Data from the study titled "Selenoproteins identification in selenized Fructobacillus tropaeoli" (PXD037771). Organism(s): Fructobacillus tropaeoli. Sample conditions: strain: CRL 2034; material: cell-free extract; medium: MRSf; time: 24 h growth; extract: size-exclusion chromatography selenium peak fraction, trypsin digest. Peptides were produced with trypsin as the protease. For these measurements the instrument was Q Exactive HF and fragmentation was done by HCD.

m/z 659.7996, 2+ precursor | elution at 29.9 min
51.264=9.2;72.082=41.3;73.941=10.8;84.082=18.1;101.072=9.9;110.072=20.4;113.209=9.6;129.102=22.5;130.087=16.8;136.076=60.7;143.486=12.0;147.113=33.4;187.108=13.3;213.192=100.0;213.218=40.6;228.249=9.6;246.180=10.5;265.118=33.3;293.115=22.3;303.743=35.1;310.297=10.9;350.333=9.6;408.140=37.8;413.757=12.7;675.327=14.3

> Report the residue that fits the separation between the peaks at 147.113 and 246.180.
Gap 99.067: valine (V), residue mass 99.068.

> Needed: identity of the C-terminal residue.
Residue: lysine (K).

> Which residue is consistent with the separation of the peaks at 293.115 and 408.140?
The separation is 115.025, consistent with aspartate (D) at residue mass 115.027.

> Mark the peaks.
147.113 is y(1) +K, 246.180 is y(2) +V, 675.327 is y(6), 293.115 is b(2) +YE, 408.140 is b(3) +D, 129.102 is y(1)-18, 130.087 is y(1)-17, 265.118 is a(2), 72.082 is Imm-V, 84.082 is Imm-K-17, 101.072 is Imm-Q, 110.072 is Imm-H, 136.076 is Imm-Y

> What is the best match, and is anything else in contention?
YEDVHDGEQVK - very high

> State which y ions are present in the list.
y1, y2 and y6.

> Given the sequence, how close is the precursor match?
The calculated m/z is 659.7991, so the error is +0.7 ppm.

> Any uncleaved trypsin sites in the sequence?
No site was missed.

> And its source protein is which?
Phosphoglycerate kinase (pgk, A0A3F3H4C0), residues 120 to 130.